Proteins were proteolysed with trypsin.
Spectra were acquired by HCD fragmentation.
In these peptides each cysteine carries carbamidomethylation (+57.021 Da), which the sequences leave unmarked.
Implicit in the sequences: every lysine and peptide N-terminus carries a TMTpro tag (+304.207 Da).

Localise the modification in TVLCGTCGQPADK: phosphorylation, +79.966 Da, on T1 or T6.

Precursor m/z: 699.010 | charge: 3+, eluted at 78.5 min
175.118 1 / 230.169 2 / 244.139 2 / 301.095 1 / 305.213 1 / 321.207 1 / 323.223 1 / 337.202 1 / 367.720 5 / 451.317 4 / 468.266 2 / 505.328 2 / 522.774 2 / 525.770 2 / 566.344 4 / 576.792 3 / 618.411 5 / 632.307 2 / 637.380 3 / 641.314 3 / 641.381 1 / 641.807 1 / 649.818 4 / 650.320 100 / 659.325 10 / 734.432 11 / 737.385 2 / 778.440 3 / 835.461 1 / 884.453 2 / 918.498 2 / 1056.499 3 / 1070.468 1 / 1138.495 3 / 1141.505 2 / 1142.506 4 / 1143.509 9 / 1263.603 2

b(2) at 505.328, b(3) at 618.411 and b(4) at 778.440 will fit T6 but will not fit T1. T6 is the modified position, so the peptide reads TVLCGT[Phospho]CGQPADK.

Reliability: 99%
Peak annotations:
mz,ion
305.213,cleaved tag
367.720,y(4)(2+)
451.317,y(1)
505.328,b(2)
566.344,y(2)
618.411,b(3)
637.380,y(3)
734.432,y(4)
778.440,b(4)
835.461,b(5)
918.498,b(6)-H3PO4
1263.603,b(9)-H3PO4